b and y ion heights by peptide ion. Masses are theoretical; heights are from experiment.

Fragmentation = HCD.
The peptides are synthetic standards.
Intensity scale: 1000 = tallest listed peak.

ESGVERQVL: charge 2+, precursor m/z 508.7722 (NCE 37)
moz: 132.1019 | int: 520 | assignment: y1
moz: 217.0819 | int: 70 | assignment: b2
moz: 231.1703 | int: 60 | assignment: y2
moz: 274.1034 | int: 70 | assignment: b3
moz: 515.3300 | int: 290 | assignment: y4
moz: 644.3726 | int: 1000 | assignment: y5
moz: 658.3155 | int: 170 | assignment: b6
moz: 743.4410 | int: 150 | assignment: y6
moz: 786.3741 | int: 210 | assignment: b7
moz: 800.4625 | int: 990 | assignment: y7
moz: 887.4945 | int: 320 | assignment: y8

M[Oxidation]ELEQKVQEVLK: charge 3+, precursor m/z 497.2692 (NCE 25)
moz: 147.1128 | int: 171 | assignment: y1
moz: 260.1969 | int: 73 | assignment: y2
moz: 277.0853 | int: 195 | assignment: b2
moz: 358.2211 | int: 73 | assignment: y6(2+)
moz: 359.2653 | int: 49 | assignment: y3
moz: 390.1693 | int: 171 | assignment: b3
moz: 422.2686 | int: 122 | assignment: y7(2+)
moz: 486.2979 | int: 219 | assignment: y8(2+)
moz: 488.3079 | int: 73 | assignment: y4
moz: 519.2119 | int: 49 | assignment: b4
moz: 550.8192 | int: 366 | assignment: y9(2+)
moz: 566.2712 | int: 122 | assignment: b9(2+)
moz: 607.3611 | int: 1000 | assignment: y10(2+)
moz: 615.8054 | int: 24 | assignment: b10(2+)
moz: 616.3665 | int: 195 | assignment: y5
moz: 671.8824 | int: 293 | assignment: y11(2+)
moz: 715.4349 | int: 195 | assignment: y6
moz: 775.3655 | int: 73 | assignment: b6

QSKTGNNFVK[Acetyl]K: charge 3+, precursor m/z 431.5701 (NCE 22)
moz: 147.1128 | int: 110 | assignment: y1
moz: 208.6470 | int: 30 | assignment: y3(2+)
moz: 282.1812 | int: 110 | assignment: y4(2+)
moz: 317.2183 | int: 560 | assignment: y2
moz: 339.2027 | int: 60 | assignment: y5(2+)
moz: 365.6776 | int: 40 | assignment: b7(2+)
moz: 416.2867 | int: 1000 | assignment: y3
moz: 439.2118 | int: 30 | assignment: b8(2+)
moz: 502.2620 | int: 30 | assignment: b5
moz: 539.3062 | int: 110 | assignment: y9(2+)
moz: 563.3552 | int: 310 | assignment: y4
moz: 573.7988 | int: 50 | assignment: b10(2+)
moz: 582.8222 | int: 320 | assignment: y10(2+)
moz: 616.3049 | int: 50 | assignment: b6
moz: 677.3981 | int: 60 | assignment: y5
moz: 730.3478 | int: 50 | assignment: b7
moz: 848.4625 | int: 20 | assignment: y7
moz: 949.5101 | int: 30 | assignment: y8
moz: 976.4847 | int: 10 | assignment: b9

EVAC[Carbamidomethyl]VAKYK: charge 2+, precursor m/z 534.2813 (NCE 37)
moz: 147.1128 | int: 300 | assignment: y1
moz: 229.1183 | int: 450 | assignment: b2
moz: 300.1554 | int: 70 | assignment: b3
moz: 310.1761 | int: 760 | assignment: y2
moz: 384.7073 | int: 300 | assignment: y6(2+)
moz: 420.2258 | int: 250 | assignment: y7(2+)
moz: 438.2711 | int: 440 | assignment: y3
moz: 460.1860 | int: 40 | assignment: b4
moz: 469.7600 | int: 50 | assignment: y8(2+)
moz: 509.3082 | int: 890 | assignment: y4
moz: 559.2545 | int: 20 | assignment: b5
moz: 608.3766 | int: 720 | assignment: y5
moz: 768.4073 | int: 540 | assignment: y6
moz: 839.4444 | int: 1000 | assignment: y7
moz: 921.4499 | int: 20 | assignment: b8
moz: 938.5128 | int: 30 | assignment: y8

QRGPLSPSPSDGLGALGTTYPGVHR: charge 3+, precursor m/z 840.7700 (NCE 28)
moz: 175.1190 | int: 100 | assignment: y1
moz: 283.1639 | int: 67 | assignment: y5(2+)
moz: 312.1779 | int: 83 | assignment: y2
moz: 465.7432 | int: 33 | assignment: y8(2+)
moz: 468.2677 | int: 50 | assignment: y4
moz: 494.2540 | int: 33 | assignment: y9(2+)
moz: 550.7960 | int: 67 | assignment: y10(2+)
moz: 552.3253 | int: 167 | assignment: b5
moz: 565.3205 | int: 500 | assignment: y5
moz: 590.2913 | int: 183 | assignment: b12(2+)
moz: 614.8253 | int: 67 | assignment: y12(2+)
moz: 639.3573 | int: 217 | assignment: b6
moz: 646.8333 | int: 67 | assignment: b13(2+)
moz: 675.3441 | int: 267 | assignment: b14(2+)
moz: 710.8626 | int: 433 | assignment: b15(2+)
moz: 728.3839 | int: 267 | assignment: y6
moz: 767.4046 | int: 133 | assignment: b16(2+)
moz: 795.9153 | int: 50 | assignment: b17(2+)
moz: 823.4421 | int: 283 | assignment: b8
moz: 829.4315 | int: 300 | assignment: y7
moz: 849.4339 | int: 100 | assignment: y17(2+)
moz: 892.9500 | int: 33 | assignment: y18(2+)
moz: 930.4792 | int: 233 | assignment: y8
moz: 941.4763 | int: 67 | assignment: y19(2+)
moz: 987.5007 | int: 1000 | assignment: y9
moz: 1007.5269 | int: 33 | assignment: b10
moz: 1100.5847 | int: 350 | assignment: y10
moz: 1122.5538 | int: 117 | assignment: b11
moz: 1171.6218 | int: 67 | assignment: y11
moz: 1179.5753 | int: 117 | assignment: b12
moz: 1228.6433 | int: 317 | assignment: y12
moz: 1292.6593 | int: 83 | assignment: b13
moz: 1349.6808 | int: 50 | assignment: b14
moz: 1420.7179 | int: 150 | assignment: b15

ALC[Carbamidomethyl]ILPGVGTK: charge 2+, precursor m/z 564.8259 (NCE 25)
moz: 147.1128 | int: 10 | assignment: y1
moz: 185.1284 | int: 230 | assignment: b2
moz: 305.1819 | int: 60 | assignment: y3
moz: 345.1591 | int: 540 | assignment: b3
moz: 404.2504 | int: 10 | assignment: y4
moz: 458.2432 | int: 230 | assignment: b4
moz: 461.2718 | int: 30 | assignment: y5
moz: 472.7653 | int: 990 | assignment: y9(2+)
moz: 529.3074 | int: 70 | assignment: y10(2+)
moz: 558.3246 | int: 1000 | assignment: y6
moz: 571.3272 | int: 90 | assignment: b5
moz: 671.4086 | int: 750 | assignment: y7
moz: 784.4927 | int: 580 | assignment: y8
moz: 824.4698 | int: 10 | assignment: b8
moz: 944.5234 | int: 500 | assignment: y9

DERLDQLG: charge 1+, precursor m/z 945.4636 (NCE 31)
moz: 245.0768 | int: 70 | assignment: b2
moz: 401.1779 | int: 120 | assignment: b3
moz: 514.2620 | int: 220 | assignment: b4
moz: 629.2889 | int: 760 | assignment: b5
moz: 701.3940 | int: 130 | assignment: y6
moz: 757.3475 | int: 100 | assignment: b6
moz: 830.4366 | int: 1000 | assignment: y7
moz: 870.4316 | int: 80 | assignment: b7

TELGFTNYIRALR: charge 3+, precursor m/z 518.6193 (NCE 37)
moz: 175.1190 | int: 290 | assignment: y1
moz: 231.0975 | int: 610 | assignment: b2
moz: 288.2030 | int: 20 | assignment: y2
moz: 344.1816 | int: 10 | assignment: b3
moz: 359.2401 | int: 70 | assignment: y3
moz: 396.2480 | int: 30 | assignment: y6(2+)
moz: 453.2694 | int: 50 | assignment: y7(2+)
moz: 503.7932 | int: 200 | assignment: y8(2+)
moz: 515.3412 | int: 10 | assignment: y4
moz: 577.3275 | int: 180 | assignment: y9(2+)
moz: 605.8382 | int: 1000 | assignment: y10(2+)
moz: 662.3802 | int: 1000 | assignment: y11(2+)
moz: 726.9016 | int: 70 | assignment: y12(2+)

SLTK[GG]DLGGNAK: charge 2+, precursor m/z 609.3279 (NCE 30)
moz: 147.1128 | int: 90 | assignment: y1
moz: 201.1234 | int: 300 | assignment: b2
moz: 218.1499 | int: 70 | assignment: y2
moz: 302.1711 | int: 80 | assignment: b3
moz: 332.1928 | int: 30 | assignment: y3
moz: 389.2143 | int: 90 | assignment: y4
moz: 446.2358 | int: 320 | assignment: y5
moz: 458.7460 | int: 140 | assignment: y8(2+)
moz: 500.7565 | int: 100 | assignment: b9(2+)
moz: 509.2698 | int: 1000 | assignment: y9(2+)
moz: 544.3090 | int: 40 | assignment: b4
moz: 559.3198 | int: 250 | assignment: y6
moz: 565.8118 | int: 90 | assignment: y10(2+)
moz: 659.3359 | int: 40 | assignment: b5
moz: 674.3468 | int: 610 | assignment: y7
moz: 772.4199 | int: 40 | assignment: b6
moz: 829.4414 | int: 10 | assignment: b7
moz: 886.4629 | int: 10 | assignment: b8
moz: 916.4847 | int: 300 | assignment: y8
moz: 1000.5058 | int: 40 | assignment: b9
moz: 1017.5323 | int: 440 | assignment: y9
moz: 1071.5430 | int: 20 | assignment: b10

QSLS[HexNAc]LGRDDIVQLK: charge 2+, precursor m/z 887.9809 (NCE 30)
moz: 147.1128 | int: 540 | assignment: y1
moz: 216.0979 | int: 160 | assignment: b2
moz: 260.1969 | int: 1000 | assignment: y2
moz: 329.1819 | int: 170 | assignment: b3
moz: 388.2554 | int: 630 | assignment: y3
moz: 487.3239 | int: 410 | assignment: y4
moz: 578.8379 | int: 70 | assignment: y10(2+)
moz: 600.4079 | int: 500 | assignment: y5
moz: 715.4349 | int: 180 | assignment: y6
moz: 723.8936 | int: 30 | assignment: y11(2+)
moz: 758.3861 | int: 30 | assignment: b12(2+)
moz: 780.4356 | int: 70 | assignment: y12(2+)
moz: 814.9282 | int: 20 | assignment: b13(2+)
moz: 823.9516 | int: 70 | assignment: y13(2+)
moz: 830.4618 | int: 30 | assignment: y7
moz: 1043.5844 | int: 230 | assignment: y9
moz: 1060.5270 | int: 130 | assignment: b8
moz: 1156.6685 | int: 180 | assignment: y10
moz: 1175.5538 | int: 420 | assignment: b9
moz: 1288.6379 | int: 200 | assignment: b10
moz: 1387.7063 | int: 400 | assignment: b11
moz: 1446.7799 | int: 120 | assignment: y11
moz: 1515.7649 | int: 320 | assignment: b12
moz: 1559.8639 | int: 20 | assignment: y12
moz: 1628.8490 | int: 90 | assignment: b13

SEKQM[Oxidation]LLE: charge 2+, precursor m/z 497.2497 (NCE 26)
moz: 148.0604 | int: 560 | assignment: y1
moz: 217.0819 | int: 190 | assignment: b2
moz: 261.1445 | int: 410 | assignment: y2
moz: 310.6391 | int: 230 | assignment: b5(2+)
moz: 345.1768 | int: 30 | assignment: b3
moz: 367.1811 | int: 640 | assignment: b6(2+)
moz: 374.2286 | int: 30 | assignment: y3
moz: 423.7231 | int: 160 | assignment: b7(2+)
moz: 473.2354 | int: 40 | assignment: b4
moz: 521.2640 | int: 20 | assignment: y4
moz: 620.2708 | int: 320 | assignment: b5
moz: 649.3225 | int: 20 | assignment: y5
moz: 733.3549 | int: 1000 | assignment: b6
moz: 777.4175 | int: 330 | assignment: y6
moz: 846.4390 | int: 320 | assignment: b7
moz: 906.4601 | int: 20 | assignment: y7

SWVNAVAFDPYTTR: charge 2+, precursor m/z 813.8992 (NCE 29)
moz: 175.1190 | int: 40 | assignment: y1
moz: 274.1186 | int: 550 | assignment: b2
moz: 276.1666 | int: 20 | assignment: y2
moz: 373.1870 | int: 80 | assignment: b3
moz: 377.2143 | int: 20 | assignment: y3
moz: 487.2299 | int: 30 | assignment: b4
moz: 558.2671 | int: 130 | assignment: b5
moz: 637.3304 | int: 1000 | assignment: y5
moz: 657.3355 | int: 40 | assignment: b6
moz: 728.3726 | int: 20 | assignment: b7
moz: 752.3574 | int: 120 | assignment: y6
moz: 899.4258 | int: 250 | assignment: y7
moz: 970.4629 | int: 640 | assignment: y8
moz: 1069.5312 | int: 360 | assignment: y9
moz: 1140.5684 | int: 160 | assignment: y10
moz: 1254.6113 | int: 290 | assignment: y11
moz: 1353.6797 | int: 70 | assignment: y12